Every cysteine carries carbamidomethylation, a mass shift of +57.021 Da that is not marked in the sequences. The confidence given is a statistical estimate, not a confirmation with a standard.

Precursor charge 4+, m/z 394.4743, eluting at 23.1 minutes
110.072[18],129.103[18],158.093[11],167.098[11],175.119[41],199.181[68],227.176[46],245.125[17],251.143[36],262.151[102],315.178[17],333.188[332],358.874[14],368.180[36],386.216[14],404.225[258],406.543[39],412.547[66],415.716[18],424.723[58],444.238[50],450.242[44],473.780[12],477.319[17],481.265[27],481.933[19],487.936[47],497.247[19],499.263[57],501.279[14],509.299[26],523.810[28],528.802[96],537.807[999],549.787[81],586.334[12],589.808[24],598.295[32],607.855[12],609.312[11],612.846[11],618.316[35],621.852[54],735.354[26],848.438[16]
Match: LLLHTPRDAGPAASR [almost certain, 99%]
Mods: none
Formula: C68H115N23O20
Precursor mass error: -0.5 ppm
Explained intensity: 87%
Precursor neutral mass: 1573.868 Da
Residues the ladder does not order: P6-D8
Fragment assignments: 537.807 [b(10)++], 333.188 [y(3)], 404.225 [y(4)], 262.151 [y(2)], 528.802 [b(10)-H2O++], 549.787 [y(11)++], 199.181 [a(2)], 412.547 [y(12)+++], 499.263 [y(10)++], 621.852 [b(12)++], 487.936 [y(14)+++], 227.176 [b(2)], 450.242 [y(13)+++], 175.119 [y(1)], 251.143 [y(5)++], 618.316 [y(12)++], 509.299 [b(9)++], 497.247 [internal-PRDAG], 110.072 [immonium H], 315.178 [y(3)-H2O], 477.319 [b(4)], 245.125 [y(2)-NH3], 358.874 [b(10)+++], 501.279 [y(5)], 386.216 [y(4)-H2O], 473.780 [b(8)++], 586.334 [b(11)++], 158.093 [y(1)-NH3], 612.846 [b(12)-H2O++], 167.098 [y(3)++], 609.312 [y(12)-H2O++]

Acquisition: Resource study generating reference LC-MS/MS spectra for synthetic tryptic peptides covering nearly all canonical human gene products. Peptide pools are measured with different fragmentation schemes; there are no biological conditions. The sample: run type: standard. Acquired with HCD fragmentation. Origin: chemical peptide synthesis.